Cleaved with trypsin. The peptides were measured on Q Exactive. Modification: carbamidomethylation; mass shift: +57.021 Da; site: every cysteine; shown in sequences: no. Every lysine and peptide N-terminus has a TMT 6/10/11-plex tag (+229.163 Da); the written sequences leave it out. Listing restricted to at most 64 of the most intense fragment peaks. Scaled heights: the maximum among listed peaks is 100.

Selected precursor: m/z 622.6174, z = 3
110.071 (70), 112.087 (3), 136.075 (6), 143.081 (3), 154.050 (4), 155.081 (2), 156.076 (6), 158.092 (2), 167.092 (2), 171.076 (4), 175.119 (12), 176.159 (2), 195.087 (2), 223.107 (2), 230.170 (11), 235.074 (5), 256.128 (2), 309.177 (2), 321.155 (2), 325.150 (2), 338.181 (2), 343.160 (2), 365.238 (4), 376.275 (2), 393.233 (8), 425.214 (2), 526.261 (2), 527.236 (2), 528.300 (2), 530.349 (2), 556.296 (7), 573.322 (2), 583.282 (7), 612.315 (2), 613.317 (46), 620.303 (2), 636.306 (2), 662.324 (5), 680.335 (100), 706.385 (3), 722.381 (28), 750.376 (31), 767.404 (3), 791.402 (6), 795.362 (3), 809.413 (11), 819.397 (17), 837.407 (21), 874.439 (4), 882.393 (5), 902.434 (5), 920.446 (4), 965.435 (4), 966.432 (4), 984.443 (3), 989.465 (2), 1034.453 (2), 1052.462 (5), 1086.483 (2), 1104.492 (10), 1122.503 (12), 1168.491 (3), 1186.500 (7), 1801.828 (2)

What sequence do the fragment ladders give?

The precursor m/z of 622.6174 at charge 3+ translates to a neutral mass of 1864.830 Da.

y ions: C-terminus first, starting mass water plus a proton (19.018):
y1 175.119: +156.101 = R
y2 338.181: +163.062 = Y
y3 425.214: +87.033 = S
y4 526.261: +101.047 = T
y5 583.282: +57.021 = G
y6 680.335: +97.053 = P
y7 795.362: +115.027 = D
y8 882.393: +87.031 = S
Taking the last y ion from MH+ leaves 983.44 = an unresolved gap

b series | from N-terminus | start H+ (1.007):
b1 393.233: +392.226 = Y with the terminal +229.16
b2 556.296: +163.063 = Y
b3 613.317: +57.021 = G
b4 750.376: +137.059 = H
b5 837.407: +87.031 = S
b6 984.443: +147.036 = M(+15.99)
b8 1186.500: +202.057 = tentatively D + S, order unknown

Matched to YYGHSM(+15.99)SDPGTSYR, 1864.825 Da calc.

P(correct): 0.99
Labelled peaks:
mz,ion
680.335,y6
110.071,imm(H)
613.317,b3
750.376,b4
722.381,a4
837.407,b5
819.397,b5-H2O
175.119,y1
1122.503,b8-CH4SO
230.170,tag ion
809.413,a5
393.233,b1
556.296,b2
1186.500,b8
583.282,y5
136.075,imm(Y)
882.393,y8
1052.462,y10-CH4SO
662.324,y6-H2O
235.074,SM(+15.99) internal
365.238,a1
920.446,b6-CH4SO
966.432,b6-H2O
965.435,y9-CH4SO
1168.491,b8-H2O
112.087,imm(R-NH3)
984.443,b6
795.362,y7
425.214,y3
158.092,y1-NH3
528.300,a2
155.081,PG internal
526.261,y4
321.155,y2-NH3
256.128,PGT internal
338.181,y2
343.160,PGTS internal
167.092,GH-CO internal
195.087,GH internal
527.236,b7-H2O^2+